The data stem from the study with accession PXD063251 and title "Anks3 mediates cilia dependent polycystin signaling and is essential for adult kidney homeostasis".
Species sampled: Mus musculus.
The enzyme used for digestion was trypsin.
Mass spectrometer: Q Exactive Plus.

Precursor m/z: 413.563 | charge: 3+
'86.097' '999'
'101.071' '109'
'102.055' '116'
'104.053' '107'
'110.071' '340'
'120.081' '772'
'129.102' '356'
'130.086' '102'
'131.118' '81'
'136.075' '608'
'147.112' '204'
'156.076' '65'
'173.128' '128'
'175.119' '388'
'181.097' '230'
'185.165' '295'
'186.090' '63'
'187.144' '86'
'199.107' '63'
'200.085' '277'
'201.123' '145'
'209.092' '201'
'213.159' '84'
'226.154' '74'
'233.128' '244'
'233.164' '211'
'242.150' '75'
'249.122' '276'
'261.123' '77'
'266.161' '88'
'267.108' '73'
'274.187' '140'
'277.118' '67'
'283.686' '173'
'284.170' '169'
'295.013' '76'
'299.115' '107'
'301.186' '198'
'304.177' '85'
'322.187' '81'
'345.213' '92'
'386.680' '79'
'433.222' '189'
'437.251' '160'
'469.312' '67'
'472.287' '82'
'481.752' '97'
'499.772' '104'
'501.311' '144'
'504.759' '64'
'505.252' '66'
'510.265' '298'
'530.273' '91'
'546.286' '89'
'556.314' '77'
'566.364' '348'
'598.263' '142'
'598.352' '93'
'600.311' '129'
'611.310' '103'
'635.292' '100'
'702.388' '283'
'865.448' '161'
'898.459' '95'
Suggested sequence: VLQSSLTPEHK, 0.99
Monoisotopic mass: 1237.6667 Da | Bond coverage: 6 of 10 | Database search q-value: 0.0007 | From protein: DNA-binding protein Rfx5 (Rfx5, Q9JL61) | Measured neutral mass: 1237.667 Da | Stretches of unproven order: V1-L2, S4-L6, P8-E9
Fragment ions:
* 86.097 = L/I immonium
* 101.071 = Q immonium
* 102.055 = E immonium
* 110.071 = H immonium
* 129.102 = y1-H2O+
* 130.086 = y1-NH3+
* 147.112 = y1+
* 185.165 = a2+
* 213.159 = b2+
* 266.161 = y2-H2O+
* 284.170 = y2+
* 504.759 = y9-H2O++
* 505.252 = y9-NH3++
* 510.265 = y4+
* 611.310 = y5+
* 898.459 = y8+